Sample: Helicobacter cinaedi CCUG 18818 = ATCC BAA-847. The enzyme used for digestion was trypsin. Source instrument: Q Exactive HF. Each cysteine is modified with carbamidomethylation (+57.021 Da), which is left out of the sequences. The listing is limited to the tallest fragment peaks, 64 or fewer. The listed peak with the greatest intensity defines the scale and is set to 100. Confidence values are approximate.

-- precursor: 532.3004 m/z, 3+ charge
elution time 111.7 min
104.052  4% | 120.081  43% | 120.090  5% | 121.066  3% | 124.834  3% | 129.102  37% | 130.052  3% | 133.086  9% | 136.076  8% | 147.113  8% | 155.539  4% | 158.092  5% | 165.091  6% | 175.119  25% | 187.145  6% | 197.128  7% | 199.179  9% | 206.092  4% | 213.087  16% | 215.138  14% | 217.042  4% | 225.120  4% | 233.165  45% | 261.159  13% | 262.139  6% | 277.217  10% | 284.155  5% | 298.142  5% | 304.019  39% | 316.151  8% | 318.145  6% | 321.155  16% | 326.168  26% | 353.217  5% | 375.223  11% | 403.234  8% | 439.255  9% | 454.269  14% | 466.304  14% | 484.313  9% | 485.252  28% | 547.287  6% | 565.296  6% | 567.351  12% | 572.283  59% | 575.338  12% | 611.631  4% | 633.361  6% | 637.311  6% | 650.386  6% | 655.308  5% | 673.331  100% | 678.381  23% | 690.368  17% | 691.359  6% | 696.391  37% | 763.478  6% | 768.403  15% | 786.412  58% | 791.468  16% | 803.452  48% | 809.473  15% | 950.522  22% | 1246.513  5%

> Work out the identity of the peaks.
120.081 -> F immonium | 136.076 -> Y immonium | 158.092 -> y1-17 | 175.119 -> y1 | 213.087 -> internal PD | 215.138 -> a2 | 321.155 -> y2-17 | 353.217 -> b3-18 | 439.255 -> internal PDII | 454.269 -> internal LKPD | 485.252 -> y3 | 565.296 -> b5-18 | 572.283 -> y4 | 673.331 -> y5 | 678.381 -> b6-18 | 696.391 -> b6 | 768.403 -> y6-18 | 786.412 -> y6 | 791.468 -> b7-18 | 809.473 -> b7

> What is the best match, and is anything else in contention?
ELKPDIILTSFYR (99%)

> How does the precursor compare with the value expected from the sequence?
The calculated m/z comes out at 532.2995, for an error of +1.7 ppm.

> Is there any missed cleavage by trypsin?
It has none.